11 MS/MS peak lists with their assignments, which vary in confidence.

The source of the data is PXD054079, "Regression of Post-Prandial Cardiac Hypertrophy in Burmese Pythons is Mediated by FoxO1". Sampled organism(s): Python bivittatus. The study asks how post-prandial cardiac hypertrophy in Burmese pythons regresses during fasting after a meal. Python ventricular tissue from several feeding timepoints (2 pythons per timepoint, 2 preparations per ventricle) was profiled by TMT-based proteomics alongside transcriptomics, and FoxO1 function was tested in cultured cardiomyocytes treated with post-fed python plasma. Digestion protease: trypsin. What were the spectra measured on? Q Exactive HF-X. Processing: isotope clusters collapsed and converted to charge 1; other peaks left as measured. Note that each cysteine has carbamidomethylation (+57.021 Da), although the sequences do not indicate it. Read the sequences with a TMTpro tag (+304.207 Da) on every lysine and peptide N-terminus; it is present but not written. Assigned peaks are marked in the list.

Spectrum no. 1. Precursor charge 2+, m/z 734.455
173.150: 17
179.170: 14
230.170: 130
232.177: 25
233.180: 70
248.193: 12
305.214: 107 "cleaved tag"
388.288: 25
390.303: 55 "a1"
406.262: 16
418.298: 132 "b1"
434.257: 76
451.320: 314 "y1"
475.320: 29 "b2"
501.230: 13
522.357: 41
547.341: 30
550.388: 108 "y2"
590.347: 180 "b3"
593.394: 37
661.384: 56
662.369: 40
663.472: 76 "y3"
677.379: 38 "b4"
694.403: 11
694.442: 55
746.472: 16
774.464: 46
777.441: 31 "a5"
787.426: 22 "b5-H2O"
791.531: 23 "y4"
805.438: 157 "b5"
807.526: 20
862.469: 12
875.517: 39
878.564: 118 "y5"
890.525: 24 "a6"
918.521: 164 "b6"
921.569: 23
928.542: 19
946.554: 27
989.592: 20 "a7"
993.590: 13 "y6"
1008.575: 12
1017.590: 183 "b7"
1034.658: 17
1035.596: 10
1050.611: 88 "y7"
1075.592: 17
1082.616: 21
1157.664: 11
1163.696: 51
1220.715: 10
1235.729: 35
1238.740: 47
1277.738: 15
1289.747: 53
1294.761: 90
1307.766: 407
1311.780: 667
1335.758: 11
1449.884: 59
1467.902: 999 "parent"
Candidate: LGDSQLVK
Confidence: probable
Calculated monoisotopic mass: 1466.8954 Da | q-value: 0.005 | Source protein: DNA damage-binding protein 1 (DDB1, A0A9F2RAW5) | Location: 328-335 | Taxon: Python bivittatus

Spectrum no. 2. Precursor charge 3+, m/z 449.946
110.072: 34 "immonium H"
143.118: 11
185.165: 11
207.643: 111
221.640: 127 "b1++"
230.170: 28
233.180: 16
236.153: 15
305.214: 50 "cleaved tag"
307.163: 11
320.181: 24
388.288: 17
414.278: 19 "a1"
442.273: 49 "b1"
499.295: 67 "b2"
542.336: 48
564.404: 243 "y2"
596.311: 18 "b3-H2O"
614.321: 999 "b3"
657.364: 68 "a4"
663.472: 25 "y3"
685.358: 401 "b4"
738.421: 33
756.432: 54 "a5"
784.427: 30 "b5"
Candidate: HGDAVLK
Confidence: likely

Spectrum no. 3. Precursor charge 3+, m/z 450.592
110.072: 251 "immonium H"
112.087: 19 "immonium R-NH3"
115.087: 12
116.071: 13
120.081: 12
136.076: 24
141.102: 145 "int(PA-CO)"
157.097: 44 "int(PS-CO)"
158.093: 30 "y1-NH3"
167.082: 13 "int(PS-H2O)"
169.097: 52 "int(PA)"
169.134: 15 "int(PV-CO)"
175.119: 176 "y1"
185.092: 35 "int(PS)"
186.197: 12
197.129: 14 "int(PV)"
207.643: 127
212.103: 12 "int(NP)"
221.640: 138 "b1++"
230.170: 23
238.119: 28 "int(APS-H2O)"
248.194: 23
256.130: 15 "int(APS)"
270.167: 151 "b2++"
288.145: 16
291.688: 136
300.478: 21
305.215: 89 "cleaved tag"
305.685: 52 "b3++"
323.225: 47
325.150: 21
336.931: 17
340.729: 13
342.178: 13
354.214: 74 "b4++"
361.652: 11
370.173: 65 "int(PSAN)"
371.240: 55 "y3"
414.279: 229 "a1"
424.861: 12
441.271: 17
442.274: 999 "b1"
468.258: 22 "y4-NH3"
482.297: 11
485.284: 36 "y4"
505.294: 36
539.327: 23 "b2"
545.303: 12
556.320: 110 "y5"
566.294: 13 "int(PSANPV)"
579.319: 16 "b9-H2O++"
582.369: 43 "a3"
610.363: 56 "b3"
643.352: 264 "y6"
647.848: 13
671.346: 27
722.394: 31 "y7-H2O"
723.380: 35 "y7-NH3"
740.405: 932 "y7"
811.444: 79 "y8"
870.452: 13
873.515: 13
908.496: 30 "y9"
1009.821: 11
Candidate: HPAPSANPVR
Confidence: probable
Calculated monoisotopic mass: 1348.7536 Da | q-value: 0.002 | Source protein: Thioredoxin-related transmembrane protein 1 (TMX1, A0A9F2R2N8) | Location: 266-275 | Taxon: Python bivittatus

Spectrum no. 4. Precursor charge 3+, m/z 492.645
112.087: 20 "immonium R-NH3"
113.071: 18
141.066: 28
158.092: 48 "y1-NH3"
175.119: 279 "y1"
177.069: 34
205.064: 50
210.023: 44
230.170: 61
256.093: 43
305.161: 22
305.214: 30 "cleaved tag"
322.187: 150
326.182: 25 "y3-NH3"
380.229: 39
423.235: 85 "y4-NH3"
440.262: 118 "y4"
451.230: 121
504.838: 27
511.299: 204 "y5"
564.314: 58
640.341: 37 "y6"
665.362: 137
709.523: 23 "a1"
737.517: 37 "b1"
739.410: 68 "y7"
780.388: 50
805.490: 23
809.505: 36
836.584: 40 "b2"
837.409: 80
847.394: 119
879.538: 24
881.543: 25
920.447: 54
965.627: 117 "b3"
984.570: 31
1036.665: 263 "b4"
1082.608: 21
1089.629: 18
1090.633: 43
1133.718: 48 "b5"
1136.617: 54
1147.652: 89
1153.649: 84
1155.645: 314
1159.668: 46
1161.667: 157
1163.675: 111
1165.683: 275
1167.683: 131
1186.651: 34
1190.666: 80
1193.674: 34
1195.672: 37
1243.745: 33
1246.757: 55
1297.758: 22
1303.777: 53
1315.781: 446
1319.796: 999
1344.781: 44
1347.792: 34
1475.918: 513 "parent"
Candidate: KVEAPPAR
Confidence: probable
Calculated monoisotopic mass: 1474.9117 Da | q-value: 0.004 | Source protein: Titin (TTN, A0A9F5I8Y1) | Location: 9206-9213 | Taxon: Python bivittatus

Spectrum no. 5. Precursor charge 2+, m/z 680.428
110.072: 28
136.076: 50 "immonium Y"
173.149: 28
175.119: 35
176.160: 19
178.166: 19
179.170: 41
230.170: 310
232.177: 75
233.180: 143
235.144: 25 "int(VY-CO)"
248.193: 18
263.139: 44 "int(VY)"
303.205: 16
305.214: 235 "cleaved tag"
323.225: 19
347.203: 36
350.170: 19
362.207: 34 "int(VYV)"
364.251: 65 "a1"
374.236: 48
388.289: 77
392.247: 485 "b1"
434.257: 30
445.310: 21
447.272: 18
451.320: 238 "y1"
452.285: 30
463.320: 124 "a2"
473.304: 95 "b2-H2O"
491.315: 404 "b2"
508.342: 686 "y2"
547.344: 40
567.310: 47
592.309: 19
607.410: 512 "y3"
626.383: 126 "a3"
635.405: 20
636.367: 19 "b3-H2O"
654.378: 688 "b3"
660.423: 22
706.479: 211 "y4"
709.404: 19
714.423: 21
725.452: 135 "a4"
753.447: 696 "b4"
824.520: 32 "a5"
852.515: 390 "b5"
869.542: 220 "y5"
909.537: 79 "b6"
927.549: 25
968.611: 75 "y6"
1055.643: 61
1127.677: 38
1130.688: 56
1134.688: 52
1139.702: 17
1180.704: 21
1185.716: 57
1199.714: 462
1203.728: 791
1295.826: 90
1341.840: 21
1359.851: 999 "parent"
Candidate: SVYVVGK
Confidence: probable
Calculated monoisotopic mass: 1358.8419 Da | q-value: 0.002 | Source protein: Uroporphyrinogen-III synthase (UROS, A0A9F5N0R0) | Location: 134-140 | Taxon: Python bivittatus

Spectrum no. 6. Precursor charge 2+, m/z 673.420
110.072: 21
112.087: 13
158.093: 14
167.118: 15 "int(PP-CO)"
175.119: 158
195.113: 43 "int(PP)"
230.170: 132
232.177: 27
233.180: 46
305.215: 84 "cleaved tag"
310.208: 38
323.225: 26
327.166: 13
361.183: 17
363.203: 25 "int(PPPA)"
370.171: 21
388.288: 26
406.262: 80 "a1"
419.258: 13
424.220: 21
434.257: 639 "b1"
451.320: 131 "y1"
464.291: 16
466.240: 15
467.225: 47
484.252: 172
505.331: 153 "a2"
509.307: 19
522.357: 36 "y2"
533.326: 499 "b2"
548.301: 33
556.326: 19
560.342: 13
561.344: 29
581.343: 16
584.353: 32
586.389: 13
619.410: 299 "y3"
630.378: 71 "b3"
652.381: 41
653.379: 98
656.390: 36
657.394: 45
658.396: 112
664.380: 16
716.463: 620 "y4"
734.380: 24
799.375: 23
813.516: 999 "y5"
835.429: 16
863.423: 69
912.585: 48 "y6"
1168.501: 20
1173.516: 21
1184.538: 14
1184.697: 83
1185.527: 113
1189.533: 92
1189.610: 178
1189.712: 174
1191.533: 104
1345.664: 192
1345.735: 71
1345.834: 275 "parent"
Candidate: EVPPPAK
Confidence: probable
Calculated monoisotopic mass: 1344.8262 Da | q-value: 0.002 | Source protein: Titin (TTN, A0A9F5I8Y1) | Taxon: Python bivittatus

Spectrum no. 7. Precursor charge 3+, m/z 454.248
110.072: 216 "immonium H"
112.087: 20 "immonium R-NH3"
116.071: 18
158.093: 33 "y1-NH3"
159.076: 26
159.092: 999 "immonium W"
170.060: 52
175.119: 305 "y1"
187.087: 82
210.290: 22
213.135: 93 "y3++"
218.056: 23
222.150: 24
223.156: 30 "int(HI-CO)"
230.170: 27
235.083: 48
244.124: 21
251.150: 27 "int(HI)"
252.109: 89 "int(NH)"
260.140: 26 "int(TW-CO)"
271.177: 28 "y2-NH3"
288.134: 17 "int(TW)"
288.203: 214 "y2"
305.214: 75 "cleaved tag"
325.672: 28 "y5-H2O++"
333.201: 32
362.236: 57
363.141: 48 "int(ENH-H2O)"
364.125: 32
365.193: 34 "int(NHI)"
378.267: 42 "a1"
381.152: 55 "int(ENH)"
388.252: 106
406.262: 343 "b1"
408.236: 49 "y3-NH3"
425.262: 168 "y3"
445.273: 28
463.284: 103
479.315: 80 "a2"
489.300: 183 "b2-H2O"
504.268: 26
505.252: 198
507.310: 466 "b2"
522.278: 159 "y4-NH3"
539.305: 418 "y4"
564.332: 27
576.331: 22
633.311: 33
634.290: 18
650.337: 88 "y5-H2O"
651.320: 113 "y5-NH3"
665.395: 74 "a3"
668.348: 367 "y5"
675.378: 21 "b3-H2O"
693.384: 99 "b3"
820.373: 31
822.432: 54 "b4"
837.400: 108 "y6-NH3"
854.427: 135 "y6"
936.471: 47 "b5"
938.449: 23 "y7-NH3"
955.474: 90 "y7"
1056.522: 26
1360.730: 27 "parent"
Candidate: TTWENHIR
Confidence: confident
Calculated monoisotopic mass: 1359.7220 Da | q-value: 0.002 | Source protein: Catenin alpha-3-like (LOC103057501, A0A9F2KWL9) | Location: 119-126 | Taxon: Python bivittatus

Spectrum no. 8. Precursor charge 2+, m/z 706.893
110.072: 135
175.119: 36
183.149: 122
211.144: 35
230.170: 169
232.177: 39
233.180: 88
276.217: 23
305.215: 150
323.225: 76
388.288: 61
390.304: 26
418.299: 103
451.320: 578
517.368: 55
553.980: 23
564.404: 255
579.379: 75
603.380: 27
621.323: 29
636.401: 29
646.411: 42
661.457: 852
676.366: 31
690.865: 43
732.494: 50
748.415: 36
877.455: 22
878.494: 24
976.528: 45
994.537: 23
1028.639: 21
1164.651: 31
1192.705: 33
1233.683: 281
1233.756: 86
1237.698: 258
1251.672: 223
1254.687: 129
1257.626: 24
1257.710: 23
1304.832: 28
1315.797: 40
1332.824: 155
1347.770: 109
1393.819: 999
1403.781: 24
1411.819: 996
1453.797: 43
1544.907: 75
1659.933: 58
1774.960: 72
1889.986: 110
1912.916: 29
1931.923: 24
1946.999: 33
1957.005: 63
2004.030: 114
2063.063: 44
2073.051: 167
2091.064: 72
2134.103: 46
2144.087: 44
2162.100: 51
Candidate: no peptide assigned

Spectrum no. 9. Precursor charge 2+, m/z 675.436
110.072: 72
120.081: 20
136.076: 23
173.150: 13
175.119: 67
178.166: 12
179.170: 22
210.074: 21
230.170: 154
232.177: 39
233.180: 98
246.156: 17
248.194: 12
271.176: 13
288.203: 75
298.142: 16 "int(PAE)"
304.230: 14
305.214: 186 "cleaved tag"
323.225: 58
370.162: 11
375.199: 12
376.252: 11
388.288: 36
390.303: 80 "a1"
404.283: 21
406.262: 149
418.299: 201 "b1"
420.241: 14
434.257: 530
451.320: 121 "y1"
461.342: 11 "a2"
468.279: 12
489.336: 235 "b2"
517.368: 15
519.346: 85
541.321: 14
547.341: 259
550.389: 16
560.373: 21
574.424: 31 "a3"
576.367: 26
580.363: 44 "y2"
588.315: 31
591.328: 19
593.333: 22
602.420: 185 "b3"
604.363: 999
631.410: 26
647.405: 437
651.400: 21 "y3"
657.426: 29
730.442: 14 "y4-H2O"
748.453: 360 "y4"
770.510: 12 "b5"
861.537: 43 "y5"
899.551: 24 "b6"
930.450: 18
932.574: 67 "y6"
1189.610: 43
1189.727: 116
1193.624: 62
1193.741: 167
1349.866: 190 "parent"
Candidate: IALPAEK
Confidence: probable
Calculated monoisotopic mass: 1348.8575 Da | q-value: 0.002 | Source protein: Zinc finger CCCH domain-containing protein 7A isoform X1 (ZC3H7A, A0A9F2WGS0) | Location: 244-250 | Taxon: Python bivittatus

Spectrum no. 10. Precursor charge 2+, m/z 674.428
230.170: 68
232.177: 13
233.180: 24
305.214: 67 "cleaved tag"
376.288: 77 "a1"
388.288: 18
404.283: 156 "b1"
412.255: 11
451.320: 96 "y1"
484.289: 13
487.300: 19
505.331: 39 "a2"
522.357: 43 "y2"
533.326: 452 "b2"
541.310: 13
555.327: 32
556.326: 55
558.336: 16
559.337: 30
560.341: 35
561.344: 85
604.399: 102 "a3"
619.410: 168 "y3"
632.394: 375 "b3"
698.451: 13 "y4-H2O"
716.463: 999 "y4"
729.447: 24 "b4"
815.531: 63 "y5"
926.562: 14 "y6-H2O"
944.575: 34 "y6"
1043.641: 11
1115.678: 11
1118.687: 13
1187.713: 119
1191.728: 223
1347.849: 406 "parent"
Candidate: VEVPPAK
Confidence: confident
Calculated monoisotopic mass: 1346.8419 Da | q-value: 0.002 | Source protein: Titin (TTN, A0A9F5I8Y1) | Location: 8940-8946 | Taxon: Python bivittatus

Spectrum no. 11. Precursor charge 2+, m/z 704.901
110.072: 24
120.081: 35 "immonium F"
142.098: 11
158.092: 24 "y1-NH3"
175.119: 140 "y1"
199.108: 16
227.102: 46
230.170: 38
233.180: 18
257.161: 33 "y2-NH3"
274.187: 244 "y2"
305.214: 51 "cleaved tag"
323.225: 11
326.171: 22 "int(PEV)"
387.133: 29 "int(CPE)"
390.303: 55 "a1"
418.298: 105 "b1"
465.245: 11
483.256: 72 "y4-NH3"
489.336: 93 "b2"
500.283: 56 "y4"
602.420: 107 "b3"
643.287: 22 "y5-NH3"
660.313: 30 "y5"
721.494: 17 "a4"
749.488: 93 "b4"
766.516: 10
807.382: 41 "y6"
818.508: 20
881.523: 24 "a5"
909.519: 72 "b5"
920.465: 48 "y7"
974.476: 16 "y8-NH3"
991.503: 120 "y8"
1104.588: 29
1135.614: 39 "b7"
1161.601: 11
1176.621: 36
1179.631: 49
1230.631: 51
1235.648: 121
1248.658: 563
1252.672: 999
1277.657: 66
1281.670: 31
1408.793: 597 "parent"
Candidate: LALFCPEVR
Confidence: confident
Calculated monoisotopic mass: 1407.7869 Da | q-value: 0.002 | Source protein: Cytochrome c oxidase subunit NDUFA4 (NDUFA4, A0A9F2R0L8) | Location: 27-35 | Taxon: Python bivittatus